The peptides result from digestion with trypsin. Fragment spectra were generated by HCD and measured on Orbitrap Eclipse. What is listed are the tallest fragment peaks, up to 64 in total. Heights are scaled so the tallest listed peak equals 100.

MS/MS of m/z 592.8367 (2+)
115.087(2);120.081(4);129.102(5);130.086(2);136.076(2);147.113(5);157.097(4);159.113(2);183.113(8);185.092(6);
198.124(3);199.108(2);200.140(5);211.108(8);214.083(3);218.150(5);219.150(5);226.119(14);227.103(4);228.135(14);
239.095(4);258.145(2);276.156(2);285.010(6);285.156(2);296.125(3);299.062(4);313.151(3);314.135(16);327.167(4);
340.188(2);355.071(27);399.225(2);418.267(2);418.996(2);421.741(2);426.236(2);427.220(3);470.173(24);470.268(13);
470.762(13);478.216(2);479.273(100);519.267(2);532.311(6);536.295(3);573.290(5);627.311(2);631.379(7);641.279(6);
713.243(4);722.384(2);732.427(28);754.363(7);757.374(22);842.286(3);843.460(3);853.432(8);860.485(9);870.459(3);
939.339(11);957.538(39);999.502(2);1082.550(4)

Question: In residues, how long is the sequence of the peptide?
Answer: Its length is 11 residues.

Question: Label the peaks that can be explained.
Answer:
479.273 → y9²⁺
957.538 → y9
732.427 → y7
228.135 → b2
226.119 → internal PQ
470.762 → y9-NH3²⁺
470.268 → y9-H2O²⁺
860.485 → y8
211.108 → b2-NH3
631.379 → y6
532.311 → y5
147.113 → y1
200.140 → a2
129.102 → y1-H2O
218.150 → y2
327.167 → internal PQT
198.124 → internal PQ-CO
843.460 → y8-NH3
536.295 → y10²⁺
130.086 → y1-NH3
421.741 → y8-H2O²⁺
627.311 → internal PQTVNS
258.145 → y5-NH3²⁺
418.267 → y4
426.236 → internal PQTV

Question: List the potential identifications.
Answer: LNPQTVNSIAK
Posterior probability: 99%
Runners-up: none
Likely also present: GSSVVLYSDEK (2+), giving y2 276.156, y4 478.216, y5 641.279, y6 754.363, y7 853.432